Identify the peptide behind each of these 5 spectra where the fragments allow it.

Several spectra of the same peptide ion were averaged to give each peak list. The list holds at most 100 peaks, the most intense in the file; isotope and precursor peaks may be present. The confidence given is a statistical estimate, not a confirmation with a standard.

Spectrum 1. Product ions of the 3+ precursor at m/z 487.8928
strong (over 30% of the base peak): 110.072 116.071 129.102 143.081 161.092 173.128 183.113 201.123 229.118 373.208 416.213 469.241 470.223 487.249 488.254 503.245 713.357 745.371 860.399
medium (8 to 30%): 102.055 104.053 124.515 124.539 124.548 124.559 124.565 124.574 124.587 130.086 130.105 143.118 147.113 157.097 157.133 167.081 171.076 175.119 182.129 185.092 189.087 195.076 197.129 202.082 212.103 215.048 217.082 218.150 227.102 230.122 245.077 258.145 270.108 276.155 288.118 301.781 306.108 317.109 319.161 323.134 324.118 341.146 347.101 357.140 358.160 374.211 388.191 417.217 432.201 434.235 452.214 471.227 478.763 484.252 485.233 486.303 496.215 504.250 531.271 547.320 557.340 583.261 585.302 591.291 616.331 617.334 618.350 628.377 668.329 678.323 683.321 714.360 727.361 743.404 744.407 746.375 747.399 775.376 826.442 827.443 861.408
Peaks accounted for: 102.055 -> imm E | 104.053 -> imm M | 110.072 -> imm H | 129.102 -> y1-H2O | 130.086 -> y1-NH3 | 130.105 -> y1-H2O M+1 | 147.113 -> y1 | 161.092 -> a2 | 171.076 -> b2-H2O | 189.087 -> b2 | 201.123 -> y2-NH3 | 218.150 -> y2 | 317.109 -> int. DSN | 484.252 -> y4 | 585.302 -> y5 | 713.357 -> y7 | 714.360 -> y7 M+1 | 826.442 -> y8 | 827.443 -> y8 M+1
Peptide call: STDSNMLGATHEAK
Certainty: 0.99
Mods: none | Stretches of unproven order: S1-T2, D3-M6, G8-A9, H11-E12

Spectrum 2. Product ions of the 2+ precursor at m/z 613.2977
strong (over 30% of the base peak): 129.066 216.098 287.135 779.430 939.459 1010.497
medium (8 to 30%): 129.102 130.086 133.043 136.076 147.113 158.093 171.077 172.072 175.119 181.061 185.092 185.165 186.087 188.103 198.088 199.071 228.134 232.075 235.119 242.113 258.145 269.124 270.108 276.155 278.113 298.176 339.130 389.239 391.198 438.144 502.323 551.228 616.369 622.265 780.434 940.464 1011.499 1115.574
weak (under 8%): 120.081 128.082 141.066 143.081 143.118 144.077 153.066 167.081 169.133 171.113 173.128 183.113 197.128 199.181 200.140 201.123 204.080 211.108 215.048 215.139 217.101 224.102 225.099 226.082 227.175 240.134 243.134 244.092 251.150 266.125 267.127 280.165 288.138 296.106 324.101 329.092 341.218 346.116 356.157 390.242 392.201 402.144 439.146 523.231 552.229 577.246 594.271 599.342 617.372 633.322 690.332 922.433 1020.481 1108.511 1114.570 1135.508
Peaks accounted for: 129.102 -> y1-H2O | 130.086 -> y1-NH3 | 133.043 -> imm C(cam) | 136.076 -> imm Y | 147.113 -> y1 | 158.093 -> int. NA-CO | 186.087 -> int. NA | 188.103 -> a2 | 198.088 -> b2-H2O | 199.071 -> b2-NH3 | 199.181 -> int. LL-CO | 200.140 -> int. NL-CO | 204.080 -> int. AC[+57.0215]-CO | 215.139 -> int. LE-CO | 216.098 -> b2 | 217.101 -> b2 M+1 | 227.175 -> int. LL | 228.134 -> int. NL | 232.075 -> int. AC[+57.0215] | 243.134 -> int. LE | 258.145 -> y2-H2O | 269.124 -> b3-H2O | 270.108 -> b3-NH3 | 276.155 -> y2 | 278.113 -> int. YN | 287.135 -> b3 | 288.138 -> b3 M+1 | 296.106 -> int. C[+57.0215]Y-CO | 324.101 -> int. C[+57.0215]Y | 341.218 -> int. NLL | 346.116 -> int. NAC[+57.0215] | 389.239 -> y3 | 390.242 -> y3 M+1 | 391.198 -> int. YNL | 392.201 -> int. YNL M+1 | 438.144 -> int. C[+57.0215]YN | 439.146 -> int. C[+57.0215]YN M+1 | 502.323 -> y4 | 551.228 -> int. C[+57.0215]YNL | 552.229 -> int. C[+57.0215]YNL M+1 | 599.342 -> y5-NH3 | 616.369 -> y5 | 617.372 -> y5 M+1 | 779.430 -> y6 | 780.434 -> y6 M+1 | 922.433 -> y7-NH3 | 939.459 -> y7 | 940.464 -> y7 M+1 | 1010.497 -> y8 | 1011.499 -> y8 M+1
Peptide call: TNAC[+57.0215]YNLLEK
Certainty: 0.99
Mods: carbamidomethylation on C4 | Stretches of unproven order: T1-N2

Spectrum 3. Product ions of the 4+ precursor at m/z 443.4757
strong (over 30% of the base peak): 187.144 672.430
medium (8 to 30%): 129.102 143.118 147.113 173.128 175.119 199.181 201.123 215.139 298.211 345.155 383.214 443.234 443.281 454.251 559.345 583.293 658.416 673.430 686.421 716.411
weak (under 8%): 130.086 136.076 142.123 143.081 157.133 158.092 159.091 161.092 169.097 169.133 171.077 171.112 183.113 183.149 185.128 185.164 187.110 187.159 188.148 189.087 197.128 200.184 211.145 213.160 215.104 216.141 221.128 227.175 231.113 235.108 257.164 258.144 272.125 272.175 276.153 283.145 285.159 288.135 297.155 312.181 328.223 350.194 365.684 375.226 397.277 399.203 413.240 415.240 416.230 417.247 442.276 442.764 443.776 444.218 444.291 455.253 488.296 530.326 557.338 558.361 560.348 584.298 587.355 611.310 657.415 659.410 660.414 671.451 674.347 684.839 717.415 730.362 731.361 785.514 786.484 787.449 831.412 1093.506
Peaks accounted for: 158.092 -> y1-NH3 | 161.092 -> a2 | 171.077 -> b2-H2O | 175.119 -> y1 | 189.087 -> b2 | 272.125 -> b3-H2O | 283.145 -> y5-H2O(2+) | 312.181 -> y2 | 365.684 -> y6(2+) | 383.214 -> y3 | 454.251 -> y4 | 455.253 -> y4 M+1 | 583.293 -> y5 | 584.298 -> y5 M+1 | 611.310 -> y10(2+) | 684.839 -> y11(2+) | 730.362 -> y6 | 731.361 -> y6 M+1 | 831.412 -> y7 | 1093.506 -> y9
Peptide call: STTLFKDFTFEAAHR
Certainty: 0.99
Mods: none | Stretches of unproven order: S1-T2, T3-L4, D7-F8

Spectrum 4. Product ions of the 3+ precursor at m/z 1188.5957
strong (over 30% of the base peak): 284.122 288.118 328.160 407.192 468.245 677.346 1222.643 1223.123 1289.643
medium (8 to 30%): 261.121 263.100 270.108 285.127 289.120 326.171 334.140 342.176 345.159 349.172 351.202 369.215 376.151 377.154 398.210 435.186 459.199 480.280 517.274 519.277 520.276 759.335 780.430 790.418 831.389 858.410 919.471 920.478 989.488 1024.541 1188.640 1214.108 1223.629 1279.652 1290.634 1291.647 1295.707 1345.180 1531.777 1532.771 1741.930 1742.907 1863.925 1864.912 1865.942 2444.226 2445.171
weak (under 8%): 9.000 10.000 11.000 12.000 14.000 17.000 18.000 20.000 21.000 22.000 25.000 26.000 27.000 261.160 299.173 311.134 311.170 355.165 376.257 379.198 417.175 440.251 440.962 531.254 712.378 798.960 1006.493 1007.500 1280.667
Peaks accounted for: 261.160 -> int. FI | 263.100 -> int. DF | 270.108 -> b3-H2O | 284.122 -> int. PDA | 285.127 -> int. PDA M+1 | 288.118 -> b3 | 289.120 -> b3 M+1 | 299.173 -> int. IGQ | 326.171 -> int. IPD | 334.140 -> int. ADF | 349.172 -> y3 | 407.192 -> a4 | 417.175 -> b4-H2O | 435.186 -> b4 | 468.245 -> int. PDALA | 519.277 -> y5 | 520.276 -> y5 M+1 | 677.346 -> y7 | 759.335 -> b7-H2O | 790.418 -> y8 | 858.410 -> b8-H2O | 919.471 -> y9 | 920.478 -> y9 M+1 | 989.488 -> y10-NH3 | 1006.493 -> y10 | 1007.500 -> y10 M+1 | 1024.541 -> y19(2+) | 1214.108 -> y23-NH3(2+) | 1222.643 -> y23(2+) | 1279.652 -> b23(2+) | 1289.643 -> y12 | 1290.634 -> y12 M+1 | 1291.647 -> y12 M+2 | 1531.777 -> y14 | 1532.771 -> y14 M+1 | 1863.925 -> y17 | 1864.912 -> y17 M+1 | 1865.942 -> y17 M+2 | 2444.226 -> y23
Peptide call: TADFINN[+0.9840]VMIPDALAIGQFNKPWSEIGTGLSDK
Certainty: 0.45
Lower-ranked matches: TADFIN[+0.9840]NVMIPDALAIGQFNKPWSEIGTGLSDK (0.25); TADFINNVMIPDALAIGQFN[+0.9840]KPWSEIGTGLSDK (0.15)

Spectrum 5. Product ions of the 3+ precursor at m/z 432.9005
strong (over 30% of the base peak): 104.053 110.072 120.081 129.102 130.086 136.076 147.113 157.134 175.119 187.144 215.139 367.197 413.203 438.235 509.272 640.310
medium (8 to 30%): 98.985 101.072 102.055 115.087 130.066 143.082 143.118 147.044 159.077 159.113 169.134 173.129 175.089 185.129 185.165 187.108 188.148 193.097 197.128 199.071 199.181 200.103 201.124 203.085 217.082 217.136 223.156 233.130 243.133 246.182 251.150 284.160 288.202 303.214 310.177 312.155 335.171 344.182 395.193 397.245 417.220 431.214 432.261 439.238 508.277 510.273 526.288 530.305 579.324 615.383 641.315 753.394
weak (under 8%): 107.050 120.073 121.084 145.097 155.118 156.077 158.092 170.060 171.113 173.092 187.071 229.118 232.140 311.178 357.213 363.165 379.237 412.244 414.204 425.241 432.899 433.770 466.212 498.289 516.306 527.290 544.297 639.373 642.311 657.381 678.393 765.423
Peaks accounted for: 102.055 -> imm E | 104.053 -> imm M | 115.087 -> int. AA-CO | 129.102 -> y1-H2O | 130.086 -> y1-NH3 | 136.076 -> imm Y | 143.082 -> int. AA | 147.113 -> y1 | 173.129 -> int. SI-CO | 175.089 -> int. MA-CO | 187.144 -> a2 | 188.148 -> a2 M+1 | 197.128 -> b2-H2O | 199.071 -> int. ES-H2O | 200.103 -> int. AAG | 201.124 -> int. SI | 203.085 -> int. MA | 215.139 -> b2 | 217.082 -> int. ES | 243.133 -> int. LE | 310.177 -> y2 | 311.178 -> y2 M+1 | 344.182 -> b3 | 363.165 -> int. AAGY | 367.197 -> y3 | 413.203 -> b4-H2O | 414.204 -> b4-H2O M+1 | 431.214 -> b4 | 432.899 -> precursor(3+) | 438.235 -> y4 | 439.238 -> y4 M+1 | 509.272 -> y5 | 510.273 -> y5 M+1 | 516.306 -> a5 | 526.288 -> b5-H2O | 527.290 -> b5-H2O M+1 | 544.297 -> b5 | 639.373 -> b6-H2O | 640.310 -> y6 | 641.315 -> y6 M+1 | 642.311 -> y6 M+2 | 657.381 -> b6 | 753.394 -> y7
Peptide call: TLESILMAAGYK
Certainty: 0.99
Mods: none | Stretches of unproven order: T1-L2

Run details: The biological source of the sample is Escherichia coli. Spectra were acquired by HCD fragmentation.